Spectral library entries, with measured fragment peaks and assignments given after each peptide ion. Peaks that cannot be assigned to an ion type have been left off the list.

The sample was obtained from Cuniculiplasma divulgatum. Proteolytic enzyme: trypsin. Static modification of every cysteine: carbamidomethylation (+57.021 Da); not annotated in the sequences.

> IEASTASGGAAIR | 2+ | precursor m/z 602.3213
215.1356/17 [a(2)]
243.1311/27 [b(2)]
314.1682/11 [b(3)]
393.2146/2 [y(9)-H2O^2]
401.2049/2 [b(4)]
484.2393/2 [b(5)-H2O]
487.2965/4 [y(5)]
631.3519/47 [y(7)]
702.3902/40 [y(8)]
803.4400/28 [y(9)]
890.4718/47 [y(10)]
943.5008/3 [y(11)-H2O]
961.5093/100 [y(11)]
1072.5411/2 [y(12)-H2O]
1090.5521/14 [y(12)]
Reliability: secure, 99%